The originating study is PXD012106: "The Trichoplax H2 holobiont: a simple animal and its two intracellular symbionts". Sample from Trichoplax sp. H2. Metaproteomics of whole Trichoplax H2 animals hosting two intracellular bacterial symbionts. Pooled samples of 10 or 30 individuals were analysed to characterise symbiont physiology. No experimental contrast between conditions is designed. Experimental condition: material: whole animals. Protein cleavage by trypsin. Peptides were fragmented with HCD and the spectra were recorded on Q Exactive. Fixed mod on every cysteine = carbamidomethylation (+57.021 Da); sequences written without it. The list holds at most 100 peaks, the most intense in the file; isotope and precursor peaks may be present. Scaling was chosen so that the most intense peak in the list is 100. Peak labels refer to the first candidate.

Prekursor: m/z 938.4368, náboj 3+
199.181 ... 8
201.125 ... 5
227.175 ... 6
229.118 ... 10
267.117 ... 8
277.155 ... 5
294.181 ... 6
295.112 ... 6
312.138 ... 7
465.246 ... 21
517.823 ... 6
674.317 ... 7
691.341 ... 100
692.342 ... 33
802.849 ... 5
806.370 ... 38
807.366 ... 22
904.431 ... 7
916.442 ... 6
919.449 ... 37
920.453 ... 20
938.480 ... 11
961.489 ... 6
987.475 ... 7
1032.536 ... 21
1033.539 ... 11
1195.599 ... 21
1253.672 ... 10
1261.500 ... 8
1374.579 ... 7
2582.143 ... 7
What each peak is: II-28 internal (199.181), SI internal (201.125), II internal (227.175), ID internal (229.118), MY-28 internal (267.117), y2-17 (277.155), y2 (294.181), MY internal (295.112), y4 (465.246), y6-17 (674.317), y6 (691.341), y6 M+1 (692.342), y7 (806.370), y7 M+1 (807.366), y8 (919.449), y8 M+1 (920.453), y9 (1032.536), y9 M+1 (1033.539), y10 (1195.599), b11 (1261.500), b12 (1374.579)
First choice: DSDNDYIVDHSIIMYLIDPEGNFK (strong)
PTMs: none
Calculated mass: 2812.2902 Da
Precursor mass error: -0.6 ppm
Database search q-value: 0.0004
Residues whose order the peaks leave open: D1-S11, I13-M14, P19-E20, G21-N22, F23-K24